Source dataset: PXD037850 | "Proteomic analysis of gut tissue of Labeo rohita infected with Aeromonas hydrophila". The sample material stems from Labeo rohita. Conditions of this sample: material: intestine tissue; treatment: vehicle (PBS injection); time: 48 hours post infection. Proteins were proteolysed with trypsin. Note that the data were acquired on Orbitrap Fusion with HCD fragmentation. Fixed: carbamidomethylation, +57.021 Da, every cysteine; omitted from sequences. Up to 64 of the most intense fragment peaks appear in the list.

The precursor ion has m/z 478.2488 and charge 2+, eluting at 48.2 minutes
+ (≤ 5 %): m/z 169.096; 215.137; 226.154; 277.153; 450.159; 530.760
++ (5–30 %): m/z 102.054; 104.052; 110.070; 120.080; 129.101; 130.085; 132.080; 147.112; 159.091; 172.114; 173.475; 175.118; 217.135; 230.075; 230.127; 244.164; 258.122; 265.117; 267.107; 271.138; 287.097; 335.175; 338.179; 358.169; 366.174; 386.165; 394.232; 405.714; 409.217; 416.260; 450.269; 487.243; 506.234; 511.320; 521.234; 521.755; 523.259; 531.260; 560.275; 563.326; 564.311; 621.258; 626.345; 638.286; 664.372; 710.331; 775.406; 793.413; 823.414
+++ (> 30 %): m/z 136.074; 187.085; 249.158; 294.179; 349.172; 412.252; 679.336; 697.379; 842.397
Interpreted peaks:
y1 +K 147.112
y2 +F 294.179
y4 +GV 450.269
y5 +N 564.311
y6 +D 679.336
y7 +Y 842.397
b2 +LY 277.153
y1-H2O 129.101
y1-NH3 130.085
a2 249.158
int. NGV 271.138
int. DNG 287.097
int. DNGV 386.165
int. YDNG 450.159
immonium F 120.080
immonium Y 136.074
Sequence: LYDNGVFK (firm, 99%)
Precursor error: +2.1 ppm
Explained intensity: 37%
Neutral mass: 954.483 Da
Likely also present: HEVPPHIYSITDNAYR (4+), giving y1 175.118, b2 267.107, y2 338.179, b3 366.174, y3 409.217, y4 523.259, b5 560.275, y5 638.286